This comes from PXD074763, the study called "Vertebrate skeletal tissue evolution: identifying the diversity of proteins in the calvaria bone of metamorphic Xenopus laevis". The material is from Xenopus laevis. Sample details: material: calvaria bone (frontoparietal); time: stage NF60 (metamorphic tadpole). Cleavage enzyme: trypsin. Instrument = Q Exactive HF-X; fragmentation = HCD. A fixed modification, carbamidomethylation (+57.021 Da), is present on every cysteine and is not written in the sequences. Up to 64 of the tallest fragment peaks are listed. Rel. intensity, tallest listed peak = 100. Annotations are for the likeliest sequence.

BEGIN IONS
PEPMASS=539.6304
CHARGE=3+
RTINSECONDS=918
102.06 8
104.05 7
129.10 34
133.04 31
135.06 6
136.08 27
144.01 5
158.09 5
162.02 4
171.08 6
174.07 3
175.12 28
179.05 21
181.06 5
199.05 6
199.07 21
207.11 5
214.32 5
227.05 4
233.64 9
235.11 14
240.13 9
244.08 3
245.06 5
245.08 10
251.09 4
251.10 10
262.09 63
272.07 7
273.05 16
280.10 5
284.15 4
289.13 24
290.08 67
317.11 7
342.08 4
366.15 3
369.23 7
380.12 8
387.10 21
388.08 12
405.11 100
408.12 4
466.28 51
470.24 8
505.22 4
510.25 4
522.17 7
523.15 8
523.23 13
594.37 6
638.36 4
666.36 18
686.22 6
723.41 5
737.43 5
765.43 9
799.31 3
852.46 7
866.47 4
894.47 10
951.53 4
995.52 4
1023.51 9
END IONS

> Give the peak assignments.
175.12,y1
369.23,y3
466.28,y4
233.64,y4^2+
594.37,y5
723.41,y6
852.46,y7
951.53,y8
470.24,b4
284.15,b5^2+
666.36,b6
765.43,b7
894.47,b8
1023.51,b9
158.09,y1-17
638.36,a6
737.43,a7
866.47,a8
995.52,a9
102.06,imm. E

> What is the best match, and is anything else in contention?
1) RPESPVVEEKPPPR (secure)

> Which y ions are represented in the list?
y1, y3, y4, y5, y6, y7 and y8.